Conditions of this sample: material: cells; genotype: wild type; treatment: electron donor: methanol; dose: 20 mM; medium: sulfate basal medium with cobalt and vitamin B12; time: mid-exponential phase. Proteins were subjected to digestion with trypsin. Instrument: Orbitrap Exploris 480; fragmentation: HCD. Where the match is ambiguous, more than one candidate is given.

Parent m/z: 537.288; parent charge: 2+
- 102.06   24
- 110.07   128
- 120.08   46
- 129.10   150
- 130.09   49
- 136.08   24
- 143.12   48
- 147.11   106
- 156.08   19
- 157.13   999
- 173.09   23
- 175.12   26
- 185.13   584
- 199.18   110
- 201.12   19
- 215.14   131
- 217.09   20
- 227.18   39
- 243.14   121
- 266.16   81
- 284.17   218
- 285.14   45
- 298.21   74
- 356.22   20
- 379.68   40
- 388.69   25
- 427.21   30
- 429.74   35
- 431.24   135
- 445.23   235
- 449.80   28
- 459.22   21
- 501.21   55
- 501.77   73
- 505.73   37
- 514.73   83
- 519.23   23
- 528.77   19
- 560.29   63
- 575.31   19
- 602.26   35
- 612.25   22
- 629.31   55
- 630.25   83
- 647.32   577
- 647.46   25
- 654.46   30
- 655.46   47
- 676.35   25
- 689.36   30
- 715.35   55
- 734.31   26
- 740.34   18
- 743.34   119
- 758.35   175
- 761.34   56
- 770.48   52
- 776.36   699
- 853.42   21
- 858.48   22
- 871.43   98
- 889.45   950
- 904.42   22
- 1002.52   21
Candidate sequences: {"ALLESEFHK": 0.99}
Modifications: none; Formula: C49H76N12O15; Calculated monoisotopic mass: 1072.5553 Da; Bonds covered: 8 of 8; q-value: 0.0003; Measured neutral mass: 1072.561 Da; Residues whose order the peaks leave open: none
Peak labels: 102.06 [immonium E]; 110.07 [immonium H]; 120.08 [immonium F]; 129.10 [y1-H2O]; 130.09 [y1-NH3]; 147.11 [y1]; 157.13 [a2]; 185.13 [b2]; 199.18 [internal LL-CO]; 215.14 [internal LE-CO]; 217.09 [internal ES]; 227.18 [internal LL]; 243.14 [internal LE]; 266.16 [y2-H2O]; 284.17 [y2]; 285.14 [internal FH]; 298.21 [b3]; 356.22 [internal LLE]; 379.68 [y6-H2O++]; 388.69 [y6++]; 431.24 [y3]; 445.23 [y7++]; 501.21 [internal SEFH]; 501.77 [y8++]; 560.29 [y4]; 629.31 [y5-H2O]; 647.32 [y5]; 758.35 [y6-H2O]; 776.36 [y6]; 871.43 [y7-H2O]; 889.45 [y7]; 1002.52 [y8]